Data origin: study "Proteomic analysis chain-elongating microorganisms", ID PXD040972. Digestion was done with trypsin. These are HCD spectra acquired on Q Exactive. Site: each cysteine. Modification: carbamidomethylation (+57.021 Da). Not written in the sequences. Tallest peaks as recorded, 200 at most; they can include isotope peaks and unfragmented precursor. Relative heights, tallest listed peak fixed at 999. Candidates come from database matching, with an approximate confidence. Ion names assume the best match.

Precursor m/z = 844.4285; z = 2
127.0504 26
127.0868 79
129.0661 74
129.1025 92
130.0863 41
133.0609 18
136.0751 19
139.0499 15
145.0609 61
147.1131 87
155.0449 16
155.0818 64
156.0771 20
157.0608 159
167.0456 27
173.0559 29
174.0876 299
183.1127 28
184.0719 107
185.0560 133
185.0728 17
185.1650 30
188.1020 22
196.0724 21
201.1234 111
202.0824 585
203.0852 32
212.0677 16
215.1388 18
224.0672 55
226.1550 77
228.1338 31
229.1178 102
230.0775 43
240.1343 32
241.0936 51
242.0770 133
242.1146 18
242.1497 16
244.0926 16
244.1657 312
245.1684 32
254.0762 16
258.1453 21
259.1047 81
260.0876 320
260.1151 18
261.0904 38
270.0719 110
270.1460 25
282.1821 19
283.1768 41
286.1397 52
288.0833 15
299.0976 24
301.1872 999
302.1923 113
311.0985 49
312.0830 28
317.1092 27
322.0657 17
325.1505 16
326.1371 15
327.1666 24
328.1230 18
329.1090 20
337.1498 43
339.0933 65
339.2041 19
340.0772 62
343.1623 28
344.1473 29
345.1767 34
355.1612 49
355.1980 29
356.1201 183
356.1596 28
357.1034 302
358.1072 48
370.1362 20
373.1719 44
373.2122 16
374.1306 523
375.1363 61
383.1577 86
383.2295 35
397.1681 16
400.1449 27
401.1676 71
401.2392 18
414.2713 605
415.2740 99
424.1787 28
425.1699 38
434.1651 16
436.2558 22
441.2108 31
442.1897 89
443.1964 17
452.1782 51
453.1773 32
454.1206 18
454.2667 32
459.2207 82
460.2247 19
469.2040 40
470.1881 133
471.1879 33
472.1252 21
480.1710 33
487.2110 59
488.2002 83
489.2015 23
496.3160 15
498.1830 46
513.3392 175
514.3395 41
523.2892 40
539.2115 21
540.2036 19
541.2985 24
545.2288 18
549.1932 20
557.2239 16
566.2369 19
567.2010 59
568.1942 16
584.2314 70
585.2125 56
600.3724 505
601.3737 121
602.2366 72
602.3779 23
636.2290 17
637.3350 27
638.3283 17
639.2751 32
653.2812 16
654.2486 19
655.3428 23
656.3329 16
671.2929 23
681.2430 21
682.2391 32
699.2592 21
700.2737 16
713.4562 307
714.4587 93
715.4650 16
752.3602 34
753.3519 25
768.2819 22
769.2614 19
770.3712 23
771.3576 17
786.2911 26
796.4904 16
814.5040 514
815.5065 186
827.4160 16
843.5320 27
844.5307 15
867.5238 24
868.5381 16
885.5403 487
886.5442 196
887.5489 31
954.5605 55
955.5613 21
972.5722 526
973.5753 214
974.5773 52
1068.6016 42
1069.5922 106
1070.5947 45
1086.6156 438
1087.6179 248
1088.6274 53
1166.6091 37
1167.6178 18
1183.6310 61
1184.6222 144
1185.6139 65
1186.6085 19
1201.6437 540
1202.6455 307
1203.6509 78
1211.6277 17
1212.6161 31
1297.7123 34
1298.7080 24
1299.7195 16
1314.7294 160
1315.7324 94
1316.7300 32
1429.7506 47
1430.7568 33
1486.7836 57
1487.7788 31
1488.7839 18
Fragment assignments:
y1: 147.1131
y2: 244.1657
y3: 301.1872
y4: 414.2713
y5: 513.3392
y6: 600.3724
y7: 713.4562
y8: 814.5040
y9: 885.5403
y10: 972.5722
y11: 1086.6156
y12: 1201.6437
y13: 1314.7294
y14: 1429.7506
y15: 1486.7836
b2: 202.0824
b3: 259.1047
b4: 374.1306
b5: 487.2110
b6: 602.2366
y1-H2O: 129.1025
y1-NH3: 130.0863
y2-H2O: 226.1550
y3-H2O: 283.1768
y5-NH3: 496.3160
y8-H2O: 796.4904
y9-H2O: 867.5238
y10-H2O: 954.5605
y11-H2O: 1068.6016
y11-NH3: 1069.5922
y12-H2O: 1183.6310
y12-NH3: 1184.6222
y13-NH3: 1297.7123
b2-H2O: 184.0719
b2-NH3: 185.0560
b3-H2O: 241.0936
b3-NH3: 242.0770
b4-H2O: 356.1201
b4-NH3: 357.1034
b5-H2O: 469.2040
b5-NH3: 470.1881
b6-H2O: 584.2314
b6-NH3: 585.2125
b7-NH3: 699.2592
b8-NH3: 786.2911
a2: 174.0876
a5: 459.2207
int SG-H2O: 127.0504
int GP-CO: 127.0868
int SG: 145.0609
int GP: 155.0818
int GD: 173.0559
int LS-H2O: 183.1127
int LS: 201.1234
int TL: 215.1388
int DL: 229.1178
int DN: 230.0775
int SGD: 260.0876
int GDL: 286.1397
int DNS-H2O: 299.0976
int DNS: 317.1092
int LDN: 343.1623
int DLD: 344.1473
int SGDL: 373.1719
int GDLD: 401.1676
int TLSV: 401.2392
b2 13C: 203.0852
y2 13C: 245.1684
int SGD 13C: 261.0904
y3 13C: 302.1923
b4-NH3 13C: 358.1072
b4 13C: 375.1363
y4 13C: 415.2740
a5 13C: 460.2247
b5-NH3 13C: 471.1879
y5 13C: 514.3395
y6 13C: 601.3737
y6 13C2: 602.3779
y7 13C: 714.4587
y7 13C2: 715.4650
y8 13C: 815.5065
y9 13C: 886.5442
y9 13C2: 887.5489
y10-H2O 13C: 955.5613
y10 13C: 973.5753
y10 13C2: 974.5773
y11-NH3 13C: 1070.5947
y11 13C: 1087.6179
y11 13C2: 1088.6274
y12 13C: 1202.6455
y12 13C2: 1203.6509
y13-NH3 13C: 1298.7080
y13-NH3 13C2: 1299.7195
y13 13C: 1315.7324
y13 13C2: 1316.7300
y14 13C: 1430.7568
y15 13C: 1487.7788
y15 13C2: 1488.7839
Call: NSGDLDNSATLSVIGPK
Confidence: high
PTMs: none
Intensity explained: 81%
Bonds covered: 15 of 16
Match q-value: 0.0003
Residues the ladder does not order: N1-S2